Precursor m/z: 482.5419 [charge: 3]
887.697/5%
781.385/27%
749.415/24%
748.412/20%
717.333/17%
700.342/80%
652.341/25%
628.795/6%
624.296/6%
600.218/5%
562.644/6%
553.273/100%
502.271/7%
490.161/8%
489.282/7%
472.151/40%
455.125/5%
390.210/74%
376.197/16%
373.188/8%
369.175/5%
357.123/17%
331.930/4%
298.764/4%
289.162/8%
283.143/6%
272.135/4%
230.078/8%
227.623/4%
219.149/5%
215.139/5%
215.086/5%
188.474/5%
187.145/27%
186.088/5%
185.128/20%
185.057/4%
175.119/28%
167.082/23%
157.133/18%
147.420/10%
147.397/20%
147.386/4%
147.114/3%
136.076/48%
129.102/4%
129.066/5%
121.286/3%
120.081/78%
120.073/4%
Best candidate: EMNDAGQFYTNR (99%)
Molecular formula: C60H88N18O22S
Monoisotopic mass: 1444.6041 Da
Bond coverage: 6 of 11
Measured neutral mass: 1444.604 Da
Order not fixed by the main ion series: E1-D4, A5-Q7
Assignments: 120.081 is immonium F | 129.066 is internal AG | 136.076 is immonium Y | 175.119 is y1+ | 186.088 is internal GQ | 230.078 is internal ND | 272.135 is y2-NH3+ | 289.162 is y2+ | 357.123 is b3-H2O+ | 390.210 is y3+ | 472.151 is b4-H2O+ | 490.161 is b4+ | 553.273 is y4+ | 700.342 is y5+

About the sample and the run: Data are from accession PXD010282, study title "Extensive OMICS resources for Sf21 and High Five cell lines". The study's record names Spodoptera frugiperda and Trichoplusia ni. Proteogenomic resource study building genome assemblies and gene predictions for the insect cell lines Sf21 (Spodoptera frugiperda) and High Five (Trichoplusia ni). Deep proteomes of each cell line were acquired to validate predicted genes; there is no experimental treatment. The sample: strain: High Five; material: cells; extract: tryptic peptides, high pH reversed-phase prefractionated; method: MaxQuant Andromeda peak list, HCD FTMS. The enzyme used for digestion was trypsin. Note that fragments of known charge are reported as if singly charged.